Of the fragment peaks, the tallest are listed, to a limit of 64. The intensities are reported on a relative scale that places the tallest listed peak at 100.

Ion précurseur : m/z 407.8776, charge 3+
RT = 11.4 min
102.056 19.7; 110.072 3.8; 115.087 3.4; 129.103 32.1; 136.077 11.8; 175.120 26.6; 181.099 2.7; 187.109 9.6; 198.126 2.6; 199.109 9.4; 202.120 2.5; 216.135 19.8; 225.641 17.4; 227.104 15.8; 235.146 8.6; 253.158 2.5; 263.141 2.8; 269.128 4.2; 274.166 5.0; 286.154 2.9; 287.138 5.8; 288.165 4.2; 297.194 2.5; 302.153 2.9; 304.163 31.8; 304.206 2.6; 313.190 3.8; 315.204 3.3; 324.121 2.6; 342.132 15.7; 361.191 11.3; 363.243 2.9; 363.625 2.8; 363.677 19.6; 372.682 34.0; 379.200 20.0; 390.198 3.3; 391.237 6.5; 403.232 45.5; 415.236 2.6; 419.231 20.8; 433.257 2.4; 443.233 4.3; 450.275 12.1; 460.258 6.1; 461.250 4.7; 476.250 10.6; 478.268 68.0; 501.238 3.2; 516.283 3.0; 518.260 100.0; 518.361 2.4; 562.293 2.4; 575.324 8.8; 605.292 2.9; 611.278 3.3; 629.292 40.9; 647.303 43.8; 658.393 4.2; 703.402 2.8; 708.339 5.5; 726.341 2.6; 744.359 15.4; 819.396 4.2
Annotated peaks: 175.120 y1 +R, 304.163 y2 +E, 403.232 y3 +V, 202.120 y3^2, 518.260 y4 +D, 647.303 y5 +E, 744.359 y6 +P, 372.682 y6^2, 216.135 b2 +SK, 379.200 b3 +Y, 478.268 b4 +V, 575.324 b5 +P, 288.165 b5^2, 819.396 b7 +ED, 286.154 y2-H2O, 287.138 y2-NH3, 501.238 y4-NH3, 629.292 y5-H2O, 726.341 y6-H2O, 363.677 y6-H2O^2, 198.126 b2-H2O, 199.109 b2-NH3, 361.191 b3-H2O, 181.099 b3-H2O^2, 460.258 b4-H2O, 450.275 a4, 227.104 PE internal, 235.146 YV-CO internal, 263.141 YV internal, 324.121 PED-H2O internal, 342.132 PED internal, 391.237 KYV internal, 102.056 imm(E), 136.077 imm(Y)
Candidate sequences:
* SKYVPEDVER, high, 99%
Modified residues: none
Molecular formula: C53H84N14O19
Bond coverage: 8 of 9
Source protein: Leucine--tRNA ligase (leuS, A0A4P6HP58)
Residues: 2-11
Neutral mass: 1220.611 Da

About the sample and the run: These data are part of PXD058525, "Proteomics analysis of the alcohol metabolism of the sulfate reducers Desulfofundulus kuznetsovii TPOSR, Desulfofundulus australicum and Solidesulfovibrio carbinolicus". Sample conditions: material: cells; genotype: wild type; treatment: electron donor: ethanol; dose: 20 mM; medium: sulfate basal medium with cobalt and vitamin B12; time: mid-exponential phase. The digestion used trypsin. The mass spectrometer used was Orbitrap Exploris 480, with HCD as the fragmentation method.